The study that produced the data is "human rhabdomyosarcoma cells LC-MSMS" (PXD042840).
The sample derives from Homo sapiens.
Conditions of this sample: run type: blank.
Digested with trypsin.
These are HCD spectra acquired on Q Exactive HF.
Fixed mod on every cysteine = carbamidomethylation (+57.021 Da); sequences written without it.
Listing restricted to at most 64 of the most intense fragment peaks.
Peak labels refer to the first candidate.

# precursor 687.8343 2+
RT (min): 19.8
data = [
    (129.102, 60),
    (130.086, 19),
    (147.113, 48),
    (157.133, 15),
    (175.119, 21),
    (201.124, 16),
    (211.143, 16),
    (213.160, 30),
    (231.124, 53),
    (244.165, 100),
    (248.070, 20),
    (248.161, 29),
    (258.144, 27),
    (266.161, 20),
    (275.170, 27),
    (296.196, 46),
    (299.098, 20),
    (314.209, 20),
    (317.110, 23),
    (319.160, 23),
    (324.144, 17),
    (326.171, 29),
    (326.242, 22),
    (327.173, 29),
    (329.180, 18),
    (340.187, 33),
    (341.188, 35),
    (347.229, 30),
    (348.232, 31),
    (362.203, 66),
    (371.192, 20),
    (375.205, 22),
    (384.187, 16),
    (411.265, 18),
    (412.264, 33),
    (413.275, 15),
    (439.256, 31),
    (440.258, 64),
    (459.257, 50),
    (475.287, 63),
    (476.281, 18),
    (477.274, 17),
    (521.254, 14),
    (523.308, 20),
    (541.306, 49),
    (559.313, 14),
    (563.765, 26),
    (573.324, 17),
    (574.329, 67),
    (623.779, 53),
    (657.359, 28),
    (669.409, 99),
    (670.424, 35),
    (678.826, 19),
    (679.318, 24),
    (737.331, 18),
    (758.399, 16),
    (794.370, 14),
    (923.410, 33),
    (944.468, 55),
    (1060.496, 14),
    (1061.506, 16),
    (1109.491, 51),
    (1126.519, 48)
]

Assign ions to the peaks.
147.113 -> y1, 521.254 -> y5, 737.331 -> y7, 923.410 -> y8, 1109.491 -> y9, 623.779 -> y10 2+, 266.161 -> b2, 129.102 -> y1-H2O, 130.086 -> y1-NH3, 258.144 -> y2-H2O, 329.180 -> y3-H2O, 678.826 -> precursor-H2O 2+, 679.318 -> precursor-NH3 2+

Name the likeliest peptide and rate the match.
KHWWTDSSAEK
Match probability: 0.90
Further peaks fit a co-eluting peptide: GGDSIGETPTPGASK (2+, m/z 687.33): 317.110 -> b4, 362.203 -> y4, 459.257 -> y5, 657.359 -> y7, 758.399 -> y8, 944.468 -> y10